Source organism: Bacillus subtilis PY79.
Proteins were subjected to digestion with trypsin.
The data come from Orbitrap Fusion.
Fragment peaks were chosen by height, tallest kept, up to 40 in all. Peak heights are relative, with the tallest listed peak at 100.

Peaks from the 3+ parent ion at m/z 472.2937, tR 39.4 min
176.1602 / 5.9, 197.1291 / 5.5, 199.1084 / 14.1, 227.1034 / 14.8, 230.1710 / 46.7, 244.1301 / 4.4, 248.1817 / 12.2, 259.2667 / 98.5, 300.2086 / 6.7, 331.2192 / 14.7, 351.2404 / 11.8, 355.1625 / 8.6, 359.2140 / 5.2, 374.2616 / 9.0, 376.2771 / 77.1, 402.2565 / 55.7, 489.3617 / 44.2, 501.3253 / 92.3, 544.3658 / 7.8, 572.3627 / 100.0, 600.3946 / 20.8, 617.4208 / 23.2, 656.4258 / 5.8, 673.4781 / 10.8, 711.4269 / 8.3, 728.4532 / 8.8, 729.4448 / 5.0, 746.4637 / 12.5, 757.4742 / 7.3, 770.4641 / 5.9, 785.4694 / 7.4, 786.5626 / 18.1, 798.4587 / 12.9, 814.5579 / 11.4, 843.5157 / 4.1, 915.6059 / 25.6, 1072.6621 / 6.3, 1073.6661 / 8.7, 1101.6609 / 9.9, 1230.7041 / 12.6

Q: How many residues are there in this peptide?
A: A total of 9 residues.

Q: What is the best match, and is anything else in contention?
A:
1. (+229.16)-TAVAPEQIK(+229.16) [very high, 99%]

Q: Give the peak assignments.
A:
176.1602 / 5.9 [?], 197.1291 / 5.5 [?], 199.1084 / 14.1 [internal PE-CO], 227.1034 / 14.8 [internal PE], 230.1710 / 46.7 [tag ion], 244.1301 / 4.4 [?], 248.1817 / 12.2 [?], 259.2667 / 98.5 [?], 300.2086 / 6.7 [?], 331.2192 / 14.7 [b1], 351.2404 / 11.8 [?], 355.1625 / 8.6 [internal PEQ], 359.2140 / 5.2 [?], 374.2616 / 9.0 [a2], 376.2771 / 77.1 [y1], 402.2565 / 55.7 [b2], 489.3617 / 44.2 [y2], 501.3253 / 92.3 [b3], 544.3658 / 7.8 [a4], 572.3627 / 100.0 [b4], 600.3946 / 20.8 [y3-NH3], 617.4208 / 23.2 [y3], 656.4258 / 5.8 [?], 673.4781 / 10.8 [?], 711.4269 / 8.3 [?], 728.4532 / 8.8 [y4-H2O], 729.4448 / 5.0 [?], 746.4637 / 12.5 [y4], 757.4742 / 7.3 [?], 770.4641 / 5.9 [a6], 785.4694 / 7.4 [?], 786.5626 / 18.1 [?], 798.4587 / 12.9 [b6], 814.5579 / 11.4 [?], 843.5157 / 4.1 [y5], 915.6059 / 25.6 [?], 1072.6621 / 6.3 [?], 1073.6661 / 8.7 [?], 1101.6609 / 9.9 [?], 1230.7041 / 12.6 [?]

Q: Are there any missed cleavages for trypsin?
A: No missed cleavages.

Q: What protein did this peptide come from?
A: Septum site-determining protein MinD (minD, Q01464), residues 96 to 104.